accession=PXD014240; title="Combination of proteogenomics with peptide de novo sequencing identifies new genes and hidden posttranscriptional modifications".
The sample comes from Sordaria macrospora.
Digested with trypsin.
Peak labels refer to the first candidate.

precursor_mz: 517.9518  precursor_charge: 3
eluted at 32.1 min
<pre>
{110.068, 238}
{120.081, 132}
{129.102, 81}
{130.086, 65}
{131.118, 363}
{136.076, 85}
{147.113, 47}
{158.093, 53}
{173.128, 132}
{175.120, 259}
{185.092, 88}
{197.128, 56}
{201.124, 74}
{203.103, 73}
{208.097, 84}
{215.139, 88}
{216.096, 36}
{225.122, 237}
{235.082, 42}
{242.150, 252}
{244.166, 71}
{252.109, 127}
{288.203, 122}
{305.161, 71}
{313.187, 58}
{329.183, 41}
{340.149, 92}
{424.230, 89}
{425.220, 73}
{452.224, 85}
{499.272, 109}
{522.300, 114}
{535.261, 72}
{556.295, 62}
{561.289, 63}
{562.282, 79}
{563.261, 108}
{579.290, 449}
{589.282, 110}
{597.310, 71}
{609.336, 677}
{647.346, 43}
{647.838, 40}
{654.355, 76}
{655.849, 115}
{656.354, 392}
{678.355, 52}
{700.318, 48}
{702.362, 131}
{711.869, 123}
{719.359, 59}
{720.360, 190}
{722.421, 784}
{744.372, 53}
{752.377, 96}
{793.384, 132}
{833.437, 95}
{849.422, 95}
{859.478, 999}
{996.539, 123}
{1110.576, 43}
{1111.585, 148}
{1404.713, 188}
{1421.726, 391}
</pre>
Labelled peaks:
  175.120 y1+
  522.300 y4+
  609.336 y5+
  722.421 y6+
  859.478 y7+
  996.539 y8+
  1110.576 y9+
  655.849 y11++
  242.150 b2+
  329.183 b3+
  158.093 y1-NH3+
  305.161 y2-NH3+
  647.346 y11-NH3++
  1421.726 y12-NH3+
  225.122 b2-NH3+
  173.128 int. SI-CO
  201.124 int. SI
  216.096 int. QS
  252.109 int. NH
  452.224 int. SINH
  120.081 F immonium
Peptide matches:
1. IQSINHHLSSIFR | almost certain
Mods: none
Chemical formula: C69H110N22O19
Theoretical neutral mass: 1550.8318 Da
Precursor error: +1.2 ppm
Explained intensity: 50%
Bonds covered: 9 of 12
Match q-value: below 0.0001
Species: Sordaria macrospora